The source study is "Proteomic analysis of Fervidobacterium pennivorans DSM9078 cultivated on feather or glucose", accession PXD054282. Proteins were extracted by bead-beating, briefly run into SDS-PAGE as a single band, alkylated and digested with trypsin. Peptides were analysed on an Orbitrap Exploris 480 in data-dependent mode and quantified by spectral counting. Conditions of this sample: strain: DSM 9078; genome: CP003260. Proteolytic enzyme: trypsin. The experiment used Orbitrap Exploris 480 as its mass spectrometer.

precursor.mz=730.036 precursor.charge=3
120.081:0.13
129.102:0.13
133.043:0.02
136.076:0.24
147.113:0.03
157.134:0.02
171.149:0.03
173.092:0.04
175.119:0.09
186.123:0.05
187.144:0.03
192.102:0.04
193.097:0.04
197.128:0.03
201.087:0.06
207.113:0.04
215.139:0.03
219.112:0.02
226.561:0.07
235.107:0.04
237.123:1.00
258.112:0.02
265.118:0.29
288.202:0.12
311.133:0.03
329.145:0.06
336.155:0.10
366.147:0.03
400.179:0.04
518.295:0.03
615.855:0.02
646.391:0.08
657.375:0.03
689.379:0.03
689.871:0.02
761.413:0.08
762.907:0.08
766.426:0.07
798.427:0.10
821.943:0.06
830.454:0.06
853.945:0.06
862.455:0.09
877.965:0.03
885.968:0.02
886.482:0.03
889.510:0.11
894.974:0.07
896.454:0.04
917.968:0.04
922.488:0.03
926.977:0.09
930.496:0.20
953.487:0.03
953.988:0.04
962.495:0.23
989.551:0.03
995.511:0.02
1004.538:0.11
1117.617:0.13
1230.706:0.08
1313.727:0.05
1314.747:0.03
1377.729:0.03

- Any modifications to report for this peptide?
  Reportable modification: yes; oxidation on M8.

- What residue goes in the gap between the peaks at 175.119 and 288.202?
  Delta = 113.083; match: leucine or isoleucine (L/I) (residue mass 113.084).

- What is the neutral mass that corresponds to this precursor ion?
  2187.086 Da, i.e. (m/z − 1.00728) × 3.

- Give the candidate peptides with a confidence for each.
  TYAEQAFM[+15.9949]ILDKDKTEIR
Conf.: firm

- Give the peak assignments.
  - imm. F, 120.081
- imm. Y, 136.076
- int. AE-CO, 173.092
- y1, 175.119
- int. AE, 201.087
- int. YA-CO, 207.113
- int. AF, 219.112
- int. YA, 235.107
- a2, 237.123
- b2, 265.118
- y2, 288.202
- int. AEQ-H2O, 311.133
- int. AEQ, 329.145
- b3, 336.155
- int. AFM[+15.9949], 366.147
- y4, 518.295
- y10²⁺, 615.855
- y5, 646.391
- y11-CH4SO²⁺, 657.375
- y11²⁺, 689.379
- y6, 761.413
- y12²⁺, 762.907
- y13-CH4SO²⁺, 766.426
- y13²⁺, 798.427
- y14-CH4SO²⁺, 830.454
- y14-NH3²⁺, 853.945
- y14²⁺, 862.455
- y7, 889.510
- y15-CH4SO²⁺, 894.974
- y15-H2O²⁺, 917.968
- y15²⁺, 926.977
- y16-CH4SO²⁺, 930.496
- y16-H2O²⁺, 953.487
- y16-NH3²⁺, 953.988
- y16²⁺, 962.495
- y8, 1004.538
- y9, 1117.617
- y10, 1230.706
- y11, 1377.729